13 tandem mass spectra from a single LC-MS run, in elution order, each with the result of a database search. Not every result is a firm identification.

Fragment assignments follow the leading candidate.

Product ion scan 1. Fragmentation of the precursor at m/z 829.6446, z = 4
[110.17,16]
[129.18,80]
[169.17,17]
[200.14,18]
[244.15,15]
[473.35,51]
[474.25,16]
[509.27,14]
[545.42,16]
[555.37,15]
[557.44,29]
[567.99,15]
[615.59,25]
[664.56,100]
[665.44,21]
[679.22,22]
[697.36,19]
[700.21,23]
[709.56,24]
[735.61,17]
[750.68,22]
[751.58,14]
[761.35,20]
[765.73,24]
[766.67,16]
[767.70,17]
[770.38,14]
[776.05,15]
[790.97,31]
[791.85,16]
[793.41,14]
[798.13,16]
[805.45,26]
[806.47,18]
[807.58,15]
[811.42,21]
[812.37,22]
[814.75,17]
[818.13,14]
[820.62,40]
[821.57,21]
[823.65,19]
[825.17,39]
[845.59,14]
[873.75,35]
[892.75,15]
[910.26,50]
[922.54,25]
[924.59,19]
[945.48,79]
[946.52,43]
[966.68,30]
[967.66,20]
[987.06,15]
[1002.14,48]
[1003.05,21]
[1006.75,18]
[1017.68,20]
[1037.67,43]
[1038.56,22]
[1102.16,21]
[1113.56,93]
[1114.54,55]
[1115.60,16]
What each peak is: none made
Peptide candidates: no reliable match

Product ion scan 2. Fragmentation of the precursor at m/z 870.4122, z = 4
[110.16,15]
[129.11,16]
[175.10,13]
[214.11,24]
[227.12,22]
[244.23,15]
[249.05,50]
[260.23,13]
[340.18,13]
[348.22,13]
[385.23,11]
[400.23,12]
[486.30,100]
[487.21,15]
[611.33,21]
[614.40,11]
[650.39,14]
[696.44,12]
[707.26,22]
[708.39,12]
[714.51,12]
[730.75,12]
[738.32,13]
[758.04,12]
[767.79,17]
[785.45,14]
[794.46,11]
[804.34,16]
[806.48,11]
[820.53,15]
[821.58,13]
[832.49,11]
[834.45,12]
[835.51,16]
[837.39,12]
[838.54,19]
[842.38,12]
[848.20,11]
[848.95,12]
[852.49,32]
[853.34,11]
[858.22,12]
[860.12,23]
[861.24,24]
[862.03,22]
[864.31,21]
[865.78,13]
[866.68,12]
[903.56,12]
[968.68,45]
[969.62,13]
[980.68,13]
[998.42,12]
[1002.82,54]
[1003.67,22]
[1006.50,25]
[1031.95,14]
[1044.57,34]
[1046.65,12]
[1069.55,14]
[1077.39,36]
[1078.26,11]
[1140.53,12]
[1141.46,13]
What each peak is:
175.10 → y1 +R
400.23 → y3 +PQ
244.23 → y4++ +S
650.39 → y5 +Y
707.26 → y6 +G
835.51 → y7 +Q
998.42 → y8 +Y
1069.55 → y9 +A
1140.53 → y10 +A
860.12 → y16++
903.56 → y17++ +S
1002.82 → y19++ +PT
968.68 → y27+++
1044.57 → y29+++ +NI
1077.39 → y30+++ +V
249.05 → b2 +TM(ox)
348.22 → b3 +V
1006.50 → b9
865.78 → precursor-H2O++++
110.16 → imm(H)
708.39 → y6 isotope
Peptide candidates:
* TM(ox)VNISDQTMHSIPTSPSHGSIAAYQGYSPQR selected as M+1 | very likely, 85%
* TM(ox)VN(deam)ISDQTMHSIPTSPSHGSIAAYQGYSPQR | long shot, 10%

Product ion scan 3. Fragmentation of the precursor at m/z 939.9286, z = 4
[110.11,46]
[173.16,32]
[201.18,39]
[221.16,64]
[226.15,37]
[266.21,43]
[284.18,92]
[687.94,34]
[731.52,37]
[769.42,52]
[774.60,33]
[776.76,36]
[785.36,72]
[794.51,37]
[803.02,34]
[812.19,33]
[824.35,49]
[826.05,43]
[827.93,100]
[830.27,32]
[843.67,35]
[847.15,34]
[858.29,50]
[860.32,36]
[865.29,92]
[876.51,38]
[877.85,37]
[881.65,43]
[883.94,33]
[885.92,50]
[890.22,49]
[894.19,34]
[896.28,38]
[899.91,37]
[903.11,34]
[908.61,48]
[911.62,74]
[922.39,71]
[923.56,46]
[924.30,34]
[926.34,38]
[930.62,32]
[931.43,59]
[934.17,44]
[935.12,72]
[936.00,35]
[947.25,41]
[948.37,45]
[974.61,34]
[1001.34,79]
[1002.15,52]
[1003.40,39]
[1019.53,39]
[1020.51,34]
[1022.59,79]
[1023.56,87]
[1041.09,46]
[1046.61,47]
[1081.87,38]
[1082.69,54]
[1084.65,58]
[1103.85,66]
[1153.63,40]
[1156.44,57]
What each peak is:
1019.53 → y8
1156.44 → y9 +H
1041.09 → y17++
1153.63 → y19++ +PK
201.18 → b2 +LS
922.39 → b10
774.60 → b15++
896.28 → b17++ +KD
173.16 → a2
110.11 → imm(H)
923.56 → b10 isotope
Peptide candidates:
* LSTFGNAGSSHLDYPKDSDLM(ox)EAFHC(cam)NQTQVNR selected as M+1 | very likely, 85%
* LSTFGN(deam)AGSSHLDYPKDSDLM(ox)EAFHC(cam)NQTQVNR | long shot, 5%

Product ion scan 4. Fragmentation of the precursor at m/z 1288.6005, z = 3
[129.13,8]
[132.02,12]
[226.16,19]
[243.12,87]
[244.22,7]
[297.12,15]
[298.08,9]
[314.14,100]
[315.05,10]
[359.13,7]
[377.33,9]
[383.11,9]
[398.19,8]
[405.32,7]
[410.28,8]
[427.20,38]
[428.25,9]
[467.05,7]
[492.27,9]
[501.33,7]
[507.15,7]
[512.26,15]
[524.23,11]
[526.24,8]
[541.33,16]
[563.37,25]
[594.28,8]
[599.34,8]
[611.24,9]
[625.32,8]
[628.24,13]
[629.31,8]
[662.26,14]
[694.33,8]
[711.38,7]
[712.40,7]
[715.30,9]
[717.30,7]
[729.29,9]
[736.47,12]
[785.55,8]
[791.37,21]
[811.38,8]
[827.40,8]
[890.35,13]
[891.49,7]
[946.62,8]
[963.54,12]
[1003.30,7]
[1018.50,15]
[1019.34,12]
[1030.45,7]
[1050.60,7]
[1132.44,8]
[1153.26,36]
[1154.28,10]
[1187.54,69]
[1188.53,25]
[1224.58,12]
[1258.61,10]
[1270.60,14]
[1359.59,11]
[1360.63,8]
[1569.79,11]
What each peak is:
377.33 → y3 +ETK
492.27 → y4 +D
563.37 → y5 +A
662.26 → y6 +V
791.37 → y7 +E
890.35 → y8 +V
1187.54 → y11 +PAE
594.28 → y11++
1258.61 → y12 +A
1359.59 → y13 +T
1569.79 → y15 +PI
785.55 → y15++
1018.50 → y20++
1153.26 → y23++ +PTA
243.12 → b2 +NQ
314.14 → b3 +A
427.20 → b4 +L
541.33 → b5 +N
628.24 → b6 +S
729.29 → b7 +T
1030.45 → b10 +N(deam)GE
129.13 → y1-H2O
359.13 → y3-H2O
297.12 → b3-NH3
410.28 → b4-NH3
524.23 → b5-NH3
611.24 → b6-NH3
711.38 → b7-H2O
827.40 → b8-NH3
428.25 → b4 isotope
891.49 → y8 isotope
1188.53 → y11 isotope
Peptide candidates:
* NQALNSTN(deam)GELNADDPTAGHSNAPITAPAEVEVADETK selected as M+1 | likely, 65%
* NQALNSTN(deam)GELN(deam)ADDPTAGHSNAPITAPAEVEVADETK | long shot, 20%

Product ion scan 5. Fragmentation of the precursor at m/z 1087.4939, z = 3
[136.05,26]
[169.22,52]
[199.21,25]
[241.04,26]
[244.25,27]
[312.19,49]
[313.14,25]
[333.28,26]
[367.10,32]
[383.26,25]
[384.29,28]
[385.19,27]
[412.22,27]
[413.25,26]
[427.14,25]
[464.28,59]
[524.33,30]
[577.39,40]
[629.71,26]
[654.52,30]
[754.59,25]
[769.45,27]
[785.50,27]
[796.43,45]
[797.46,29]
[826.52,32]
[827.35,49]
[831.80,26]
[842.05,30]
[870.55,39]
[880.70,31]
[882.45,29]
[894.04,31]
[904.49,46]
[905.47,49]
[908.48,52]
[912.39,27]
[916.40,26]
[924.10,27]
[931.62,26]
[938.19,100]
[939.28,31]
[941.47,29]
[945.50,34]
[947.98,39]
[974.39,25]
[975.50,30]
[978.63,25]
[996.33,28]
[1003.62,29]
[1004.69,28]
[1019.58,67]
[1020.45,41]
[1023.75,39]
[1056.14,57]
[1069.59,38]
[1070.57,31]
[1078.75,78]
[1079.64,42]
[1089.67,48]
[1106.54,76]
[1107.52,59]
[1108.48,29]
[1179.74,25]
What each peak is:
333.28 → y3 +GEK
464.28 → y4 +M
577.39 → y5 +L
904.49 → y9
1019.58 → y10 +N(deam)
1106.54 → y11 +S
826.52 → y16++
941.47 → y18++ +ET
785.50 → b8
241.04 → b2-H2O
796.43 → b16-H2O++
136.05 → imm(Y)
1020.45 → y10 isotope
1107.52 → y11 isotope
Peptide candidates:
* EEGN(deam)PVASLGHSEAETPVDAYSN(deam)GQAALMGEK | likely, 80%

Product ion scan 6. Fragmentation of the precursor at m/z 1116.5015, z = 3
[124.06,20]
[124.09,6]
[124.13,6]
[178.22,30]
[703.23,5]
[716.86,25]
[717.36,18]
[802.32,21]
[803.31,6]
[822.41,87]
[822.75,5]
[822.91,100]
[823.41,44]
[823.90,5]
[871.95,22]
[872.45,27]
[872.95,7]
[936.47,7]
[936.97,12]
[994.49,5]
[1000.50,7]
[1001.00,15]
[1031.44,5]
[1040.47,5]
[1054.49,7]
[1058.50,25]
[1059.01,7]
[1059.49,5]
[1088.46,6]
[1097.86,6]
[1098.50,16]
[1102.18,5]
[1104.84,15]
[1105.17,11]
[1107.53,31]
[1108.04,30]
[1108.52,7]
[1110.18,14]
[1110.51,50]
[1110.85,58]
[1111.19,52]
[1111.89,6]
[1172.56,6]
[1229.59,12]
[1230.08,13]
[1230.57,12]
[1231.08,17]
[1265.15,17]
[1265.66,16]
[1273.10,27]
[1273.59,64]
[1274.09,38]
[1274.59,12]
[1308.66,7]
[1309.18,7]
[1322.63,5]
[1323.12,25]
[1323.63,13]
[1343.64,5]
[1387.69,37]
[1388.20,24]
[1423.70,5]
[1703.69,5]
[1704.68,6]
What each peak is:
716.86 → y13++
822.91 → y15++ +PN(deam)
872.45 → y16++ +V
936.97 → y17++ +E
1001.00 → y19++ +GA
1058.50 → y20++ +D
1172.56 → y22++ +EV
1230.08 → y23++ +D
1273.59 → y24++ +S
1387.69 → y26++ +EV
1054.49 → y29+++ +EEE
703.23 → b6
802.32 → b7 +V
1703.69 → b16
1265.66 → b24++
1108.04 → y21++ or b21++
1323.12 → y25++ or b25++
1110.85 → precursor-H2O+++
803.31 → b7 isotope
1704.68 → b16 isotope
Peptide candidates:
* ADEEEEVSDEVDGAEVPN(deam)PDSVTDDLKVSEK | toss-up, 45%

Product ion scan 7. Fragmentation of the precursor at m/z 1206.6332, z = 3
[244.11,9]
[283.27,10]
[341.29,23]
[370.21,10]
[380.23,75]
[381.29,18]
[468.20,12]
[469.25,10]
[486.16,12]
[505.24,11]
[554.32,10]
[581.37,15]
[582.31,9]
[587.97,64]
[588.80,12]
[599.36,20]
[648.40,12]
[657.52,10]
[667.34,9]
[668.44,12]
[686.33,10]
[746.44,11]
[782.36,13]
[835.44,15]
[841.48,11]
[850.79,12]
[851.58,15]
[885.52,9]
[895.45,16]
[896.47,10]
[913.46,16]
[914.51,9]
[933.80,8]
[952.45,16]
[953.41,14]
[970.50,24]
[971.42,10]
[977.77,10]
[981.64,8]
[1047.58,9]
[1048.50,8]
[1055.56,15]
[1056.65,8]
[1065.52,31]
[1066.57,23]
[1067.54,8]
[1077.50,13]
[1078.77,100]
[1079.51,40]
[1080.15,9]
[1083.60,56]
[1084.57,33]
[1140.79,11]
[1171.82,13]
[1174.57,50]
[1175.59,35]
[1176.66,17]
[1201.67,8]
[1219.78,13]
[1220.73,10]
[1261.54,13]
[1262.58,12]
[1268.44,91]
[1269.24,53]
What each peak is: none made
Peptide candidates: unknown

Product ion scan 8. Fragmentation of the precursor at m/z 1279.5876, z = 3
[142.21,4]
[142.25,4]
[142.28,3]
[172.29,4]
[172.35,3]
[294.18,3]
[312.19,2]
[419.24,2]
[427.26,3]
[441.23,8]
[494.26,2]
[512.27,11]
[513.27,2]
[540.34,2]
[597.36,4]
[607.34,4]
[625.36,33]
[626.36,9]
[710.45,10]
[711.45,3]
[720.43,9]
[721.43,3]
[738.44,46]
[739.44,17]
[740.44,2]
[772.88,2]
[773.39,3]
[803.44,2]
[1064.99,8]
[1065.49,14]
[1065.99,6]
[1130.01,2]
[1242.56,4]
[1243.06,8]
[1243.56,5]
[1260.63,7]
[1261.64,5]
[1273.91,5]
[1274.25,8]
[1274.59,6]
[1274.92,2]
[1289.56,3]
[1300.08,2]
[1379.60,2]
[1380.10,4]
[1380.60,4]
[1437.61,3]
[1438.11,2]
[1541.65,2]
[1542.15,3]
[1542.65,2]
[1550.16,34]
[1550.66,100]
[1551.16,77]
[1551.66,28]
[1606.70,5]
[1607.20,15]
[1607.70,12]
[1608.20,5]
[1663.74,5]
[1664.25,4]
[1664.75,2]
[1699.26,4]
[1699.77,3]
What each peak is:
1243.56 → y10
1300.08 → y21++
419.24 → b4
607.34 → b6 +GM
720.43 → b7 +L
441.23 → y3-H2O
1607.20 → y27-NH3++
1550.16 → y26-H2O++ or y26-NH3++
721.43 → b7 isotope
Peptide candidates:
* PGTYGMLSSLTEEHDSIEEEEEEEEDGEKPKRR selected as M+1 | long shot, 35%

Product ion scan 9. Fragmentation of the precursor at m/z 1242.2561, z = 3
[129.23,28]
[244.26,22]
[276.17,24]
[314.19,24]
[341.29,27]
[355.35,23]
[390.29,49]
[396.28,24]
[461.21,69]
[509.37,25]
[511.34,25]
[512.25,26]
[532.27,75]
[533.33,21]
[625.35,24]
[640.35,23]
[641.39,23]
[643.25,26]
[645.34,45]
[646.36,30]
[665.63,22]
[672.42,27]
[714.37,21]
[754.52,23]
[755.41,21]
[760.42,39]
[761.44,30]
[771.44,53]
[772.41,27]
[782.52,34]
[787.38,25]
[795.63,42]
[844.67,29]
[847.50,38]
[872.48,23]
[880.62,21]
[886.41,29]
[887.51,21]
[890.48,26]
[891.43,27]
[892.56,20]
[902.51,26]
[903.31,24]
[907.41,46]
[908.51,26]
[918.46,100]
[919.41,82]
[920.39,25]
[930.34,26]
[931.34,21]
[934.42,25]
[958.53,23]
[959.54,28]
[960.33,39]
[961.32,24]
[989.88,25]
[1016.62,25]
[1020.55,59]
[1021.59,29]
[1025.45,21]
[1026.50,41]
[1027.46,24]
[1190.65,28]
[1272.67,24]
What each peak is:
276.17 → y2 +EK
390.29 → y3 +N
461.21 → y4 +A
532.27 → y5 +A
645.34 → y6 +L
760.42 → y7 +D
907.41 → y8 +M(ox)
1020.55 → y9 +L
1190.65 → y11 +GL
782.52 → y16++
396.28 → b4
511.34 → b5 +D
640.35 → b6 +E
771.44 → b7 +M
918.46 → b8 +F
1272.67 → b12
665.63 → b13++ +G
795.63 → b15++ +PY
902.51 → b17++ +VD
1016.62 → b19++ +LD
890.48 → a8 or y8-NH3
533.33 → y5 isotope
772.41 → b7 isotope
908.51 → y8 isotope
1021.59 → y9 isotope
Peptide candidates:
* KPAVDEMFPEGAGPYVDLDEAGGSTGLLM(ox)DLAANEK selected as M+1 | very likely, 90%

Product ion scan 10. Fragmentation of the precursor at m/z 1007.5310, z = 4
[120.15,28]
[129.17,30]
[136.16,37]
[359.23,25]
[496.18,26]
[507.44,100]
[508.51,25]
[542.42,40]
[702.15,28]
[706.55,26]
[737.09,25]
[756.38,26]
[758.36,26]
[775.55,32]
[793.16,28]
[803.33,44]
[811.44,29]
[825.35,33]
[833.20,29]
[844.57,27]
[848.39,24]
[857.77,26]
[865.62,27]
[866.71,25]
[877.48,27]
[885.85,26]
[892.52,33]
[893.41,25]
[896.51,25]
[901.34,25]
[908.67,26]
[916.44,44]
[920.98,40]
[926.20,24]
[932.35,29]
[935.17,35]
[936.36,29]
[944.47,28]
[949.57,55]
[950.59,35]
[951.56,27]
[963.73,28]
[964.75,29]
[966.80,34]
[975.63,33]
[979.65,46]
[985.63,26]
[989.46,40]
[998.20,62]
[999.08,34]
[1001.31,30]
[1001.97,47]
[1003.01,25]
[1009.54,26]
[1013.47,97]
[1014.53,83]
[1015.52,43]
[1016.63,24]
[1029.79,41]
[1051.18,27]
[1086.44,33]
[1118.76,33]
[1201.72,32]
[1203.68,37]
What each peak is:
542.42 → y5
916.44 → y8 +NM(ox)I
1013.47 → y9 +P
507.44 → y9++
706.55 → y13++
811.44 → y15++ +PI
702.15 → b12++
758.36 → b13++ +I
1029.79 → b18++
1086.44 → b19++ +I
1203.68 → b21++ +AY
136.16 → imm(Y)
Peptide candidates:
* KPLRYEASTNELIN(deam)EELGIAYPIIDGIPNM(ox)IPQAAR | long shot, 35%
* KPLRYEASTNELINEELGIAYPIIDGIPNM(ox)IPQAAR selected as M+1 | long shot, 15%
* KPLRYEASTN(deam)ELINEELGIAYPIIDGIPNM(ox)IPQAAR | long shot, 10%

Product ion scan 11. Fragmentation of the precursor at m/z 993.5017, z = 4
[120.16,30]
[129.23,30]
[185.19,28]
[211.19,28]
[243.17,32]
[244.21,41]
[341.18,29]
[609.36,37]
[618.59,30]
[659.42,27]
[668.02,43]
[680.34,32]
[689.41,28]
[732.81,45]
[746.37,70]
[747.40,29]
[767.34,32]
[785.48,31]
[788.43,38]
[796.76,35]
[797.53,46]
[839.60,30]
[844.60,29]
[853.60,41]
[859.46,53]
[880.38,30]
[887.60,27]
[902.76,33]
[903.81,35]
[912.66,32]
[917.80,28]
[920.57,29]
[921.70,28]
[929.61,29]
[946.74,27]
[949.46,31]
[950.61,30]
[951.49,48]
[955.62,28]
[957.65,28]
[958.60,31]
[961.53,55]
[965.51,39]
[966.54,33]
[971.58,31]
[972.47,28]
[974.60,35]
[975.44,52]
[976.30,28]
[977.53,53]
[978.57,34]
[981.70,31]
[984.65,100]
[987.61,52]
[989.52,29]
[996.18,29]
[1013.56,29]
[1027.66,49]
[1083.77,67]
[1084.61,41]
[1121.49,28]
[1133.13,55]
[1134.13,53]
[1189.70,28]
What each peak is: none made
Peptide candidates: no reliable match

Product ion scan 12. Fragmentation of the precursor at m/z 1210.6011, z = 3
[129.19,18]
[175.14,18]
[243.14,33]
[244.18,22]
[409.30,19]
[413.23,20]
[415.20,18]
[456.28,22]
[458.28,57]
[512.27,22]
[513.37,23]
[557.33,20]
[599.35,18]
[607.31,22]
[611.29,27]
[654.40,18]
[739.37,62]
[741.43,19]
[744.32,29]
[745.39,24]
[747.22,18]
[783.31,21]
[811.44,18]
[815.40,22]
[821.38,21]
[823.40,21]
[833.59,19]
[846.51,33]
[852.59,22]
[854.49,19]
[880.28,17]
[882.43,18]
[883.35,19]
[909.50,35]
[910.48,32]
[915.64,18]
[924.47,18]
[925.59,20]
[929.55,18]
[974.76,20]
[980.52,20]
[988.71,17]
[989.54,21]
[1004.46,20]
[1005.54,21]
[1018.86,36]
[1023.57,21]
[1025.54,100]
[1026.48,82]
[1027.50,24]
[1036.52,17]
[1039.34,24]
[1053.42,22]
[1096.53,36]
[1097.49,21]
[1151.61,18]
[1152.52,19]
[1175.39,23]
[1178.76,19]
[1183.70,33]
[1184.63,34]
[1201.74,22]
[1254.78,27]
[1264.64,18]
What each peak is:
175.14 → y1 +R
924.47 → y9
1053.42 → y10 +E
513.37 → b4
925.59 → b7 +QQR
1151.61 → b19++
1036.52 → y10-NH3
Peptide candidates:
* QQQQQQRRQQEPSWPALLASMGESSPAAQAHR | long shot, 30%
* ASVYFPLM(ox)QN(deam)C(cam)LEIKPGSSSKGELEVGSTVEVR selected as M+1 | long shot, 10%

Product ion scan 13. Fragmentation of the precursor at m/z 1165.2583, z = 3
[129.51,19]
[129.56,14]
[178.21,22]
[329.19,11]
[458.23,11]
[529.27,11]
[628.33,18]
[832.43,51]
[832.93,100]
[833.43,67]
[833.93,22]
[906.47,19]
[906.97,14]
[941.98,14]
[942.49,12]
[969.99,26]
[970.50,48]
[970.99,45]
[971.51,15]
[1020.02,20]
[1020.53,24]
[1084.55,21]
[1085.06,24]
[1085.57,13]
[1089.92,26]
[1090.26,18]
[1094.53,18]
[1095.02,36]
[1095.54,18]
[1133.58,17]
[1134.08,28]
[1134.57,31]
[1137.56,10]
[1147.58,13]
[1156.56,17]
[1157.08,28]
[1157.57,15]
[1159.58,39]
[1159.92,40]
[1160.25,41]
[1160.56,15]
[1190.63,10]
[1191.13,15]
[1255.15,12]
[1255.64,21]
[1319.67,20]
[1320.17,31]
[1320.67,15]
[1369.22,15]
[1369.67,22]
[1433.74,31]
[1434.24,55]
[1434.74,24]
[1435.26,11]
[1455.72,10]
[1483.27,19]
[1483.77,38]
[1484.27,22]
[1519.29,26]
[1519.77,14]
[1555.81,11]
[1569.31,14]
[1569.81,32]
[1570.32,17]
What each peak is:
941.98 → y16++
970.50 → y17++ +G
1020.02 → y18++ +V
1084.55 → y19++ +E
1134.08 → y20++ +V
1190.63 → y21++ +I
1255.15 → y22++ +E
1319.67 → y23++ +E
1369.67 → y24++ +V
1433.74 → y25++ +E
1483.27 → y26++ +V
1569.31 → y28++ +TA
458.23 → b5
529.27 → b6 +A
628.33 → b7 +V
1455.72 → b14
1095.54 → y9-H2O
329.19 → a4
832.93 → b17-H2O++ or y14++
906.47 → y15++ or b18-H2O++
1159.58 → precursor-H2O+++
Peptide candidates:
* AADVTAVEVEEIVEVGAFPPEDIHVPN(deam)IYVDR | toss-up, 60%

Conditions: Conditions of this sample: run type: standard; material: synthetic tryptic peptide pool. Spectra were acquired by HCD fragmentation; the instrument was Orbitrap Fusion ETD. Fragment m/z values are accurate only to about 0.5. The peptides are synthetic standards.